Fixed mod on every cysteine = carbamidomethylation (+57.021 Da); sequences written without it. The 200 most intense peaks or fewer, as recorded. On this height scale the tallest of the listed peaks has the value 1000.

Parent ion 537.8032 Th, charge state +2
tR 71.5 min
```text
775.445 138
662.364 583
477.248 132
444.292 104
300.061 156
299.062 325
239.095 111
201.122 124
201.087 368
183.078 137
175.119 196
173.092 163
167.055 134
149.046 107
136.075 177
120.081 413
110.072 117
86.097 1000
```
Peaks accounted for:
- 175.119: y1 +R
- 444.292: y4 +GIV
- 662.364: y6 +SM
- 775.445: y7 +I
- 201.087: b2 +EA
- 183.078: b2-H2O
- 173.092: a2
- 201.122: internal IS
- 86.097: Imm-L/I
Plausible peptides:
1. EAVISMGIVR [confident, 99%]
Calculated mass: 1073.5903 Da; Bond coverage: 5 of 9; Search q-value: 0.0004; Residues whose order the peaks leave open: E1-A2, S5-M6, G7-V9

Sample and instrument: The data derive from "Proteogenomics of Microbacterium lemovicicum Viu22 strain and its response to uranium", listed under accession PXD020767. Species: Microbacterium sp. LEw-1055. Recorded for this sample: strain: Viu22. The digestion used trypsin. Acquisition was done on Q Exactive HF.